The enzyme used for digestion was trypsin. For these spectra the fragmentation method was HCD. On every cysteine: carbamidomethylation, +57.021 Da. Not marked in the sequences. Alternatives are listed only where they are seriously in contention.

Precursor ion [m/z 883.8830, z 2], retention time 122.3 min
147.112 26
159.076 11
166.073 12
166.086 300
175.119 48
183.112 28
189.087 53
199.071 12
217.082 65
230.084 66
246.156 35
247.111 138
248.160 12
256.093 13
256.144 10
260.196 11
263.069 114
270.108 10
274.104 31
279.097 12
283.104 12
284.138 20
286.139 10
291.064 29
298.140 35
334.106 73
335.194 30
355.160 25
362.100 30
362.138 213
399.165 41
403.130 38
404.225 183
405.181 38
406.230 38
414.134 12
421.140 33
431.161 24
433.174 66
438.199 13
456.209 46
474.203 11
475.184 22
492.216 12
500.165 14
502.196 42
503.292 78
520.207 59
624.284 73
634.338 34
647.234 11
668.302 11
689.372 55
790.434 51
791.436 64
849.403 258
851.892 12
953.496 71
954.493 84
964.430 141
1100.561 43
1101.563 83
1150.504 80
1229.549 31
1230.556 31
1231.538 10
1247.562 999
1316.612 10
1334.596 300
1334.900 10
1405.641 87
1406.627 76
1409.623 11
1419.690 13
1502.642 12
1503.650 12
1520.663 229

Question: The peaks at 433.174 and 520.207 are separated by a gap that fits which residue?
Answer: A residue mass of 87.032, that of serine (S), matches the observed gap of 87.033.

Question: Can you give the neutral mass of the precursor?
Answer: Multiplying (m/z − 1.00728) by 2 gives a neutral mass of 1765.751 Da.

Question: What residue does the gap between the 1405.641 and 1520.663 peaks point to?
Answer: It works out to 115.022, which fits aspartate (D) (residue mass 115.027).

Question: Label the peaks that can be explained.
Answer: 175.119 = y1, 246.156 = y2, 404.225 = y4, 503.292 = y5, 689.372 = y6, 849.403 = y7, 964.430 = y8, 1150.504 = y9, 1247.562 = y10, 624.284 = y10++, 1334.596 = y11, 1405.641 = y12, 1520.663 = y13, 247.111 = b2, 362.138 = b3, 433.174 = b4, 520.207 = b5, 474.203 = y8-NH3++, 1229.549 = y10-H2O, 1502.642 = y13-H2O, 183.112 = b2-CH4SO, 298.140 = b3-CH4SO, 456.209 = b5-CH4SO, 502.196 = b5-H2O, 405.181 = a4, 492.216 = a5, 159.076 = internal AS, 256.093 = internal DAS-H2O, 256.144 = internal PW-CO, 263.069 = internal M(ox)D, 274.104 = internal DAS, 284.138 = internal PW, 334.106 = internal M(ox)DA, 399.165 = internal PWD, 421.140 = internal M(ox)DAS, 1230.556 = y10-H2O isotope, 1503.650 = y13-H2O isotope

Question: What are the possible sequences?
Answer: VM(ox)DASPWDCWVGTAR
Match probability: 99%
Alternative assignments: none close
Looks chimeric with: SEEGNFFYGVEVASTK, 2+, precursor 882.41. Ions: 147.112 = y1, 217.082 = b2, 248.160 = y2, 335.194 = y3, 406.230 = y4, 634.338 = y6, 790.434 = y8, 953.496 = y9, 1100.561 = y10